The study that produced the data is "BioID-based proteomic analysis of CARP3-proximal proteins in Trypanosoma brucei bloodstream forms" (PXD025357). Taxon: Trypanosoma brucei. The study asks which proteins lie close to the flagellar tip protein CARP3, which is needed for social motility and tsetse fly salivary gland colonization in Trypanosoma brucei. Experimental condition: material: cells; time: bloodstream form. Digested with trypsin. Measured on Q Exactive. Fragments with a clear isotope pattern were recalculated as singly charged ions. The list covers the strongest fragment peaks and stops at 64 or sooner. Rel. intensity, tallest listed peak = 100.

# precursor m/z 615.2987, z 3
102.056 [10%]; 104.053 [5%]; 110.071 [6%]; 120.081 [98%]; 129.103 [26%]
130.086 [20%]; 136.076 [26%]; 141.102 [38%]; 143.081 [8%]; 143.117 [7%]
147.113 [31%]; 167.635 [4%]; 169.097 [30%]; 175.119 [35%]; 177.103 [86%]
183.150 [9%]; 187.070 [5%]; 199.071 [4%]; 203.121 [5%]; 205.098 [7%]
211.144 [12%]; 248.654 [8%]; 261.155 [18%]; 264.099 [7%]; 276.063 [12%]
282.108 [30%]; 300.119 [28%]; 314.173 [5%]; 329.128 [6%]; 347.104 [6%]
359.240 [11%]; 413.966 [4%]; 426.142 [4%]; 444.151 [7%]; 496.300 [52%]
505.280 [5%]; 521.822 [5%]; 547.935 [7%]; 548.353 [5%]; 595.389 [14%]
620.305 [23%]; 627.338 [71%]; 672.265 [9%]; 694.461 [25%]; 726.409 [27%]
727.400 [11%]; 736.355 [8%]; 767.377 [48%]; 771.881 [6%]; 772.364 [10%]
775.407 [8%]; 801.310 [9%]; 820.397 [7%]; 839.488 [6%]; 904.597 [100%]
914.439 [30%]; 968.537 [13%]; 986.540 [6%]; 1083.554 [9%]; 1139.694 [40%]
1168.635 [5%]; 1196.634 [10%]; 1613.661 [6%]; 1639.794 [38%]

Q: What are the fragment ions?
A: y(1) = 175.12 | y(3) = 359.24 | y(4) = 496.30 | y(4)^2+ = 248.65 | y(5) = 627.34 | y(5)^2+ = 314.17 | y(6) = 726.41 | y(7) = 839.49 | y(8) = 968.54 | y(9) = 1083.55 | y(10) = 1196.63 | y(12)^2+ = 736.36 | y(13)^2+ = 771.88 | y(14) = 1639.79 | y(14)^2+ = 820.40 | b(2) = 205.10 | a(2) = 177.10 | PA-CO internal = 141.10 | PA internal = 169.10 | C[+57.0215]D internal = 276.06 | PAC[+57.0215] internal = 329.13 | AC[+57.0215]D internal = 347.10 | PAC[+57.0215]DLD internal = 672.27 | Imm-E = 102.06 | Imm-M = 104.05 | Imm-H = 110.07 | Imm-F = 120.08

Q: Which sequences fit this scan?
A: GFPAC[+57.0215]DLDELVMHALR, probability 99%

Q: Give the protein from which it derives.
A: Proteasome subunit alpha type (Tb10.70.0850, Q38B02), residues 179 to 194.

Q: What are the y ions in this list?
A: y1, y3, y4, y5, y6, y7, y8, y9, y10, y12, y13 and y14.

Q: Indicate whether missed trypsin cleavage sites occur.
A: No missed sites.

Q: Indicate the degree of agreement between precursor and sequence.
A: The calculated value is m/z 615.2992, and the resulting error is -0.8 ppm.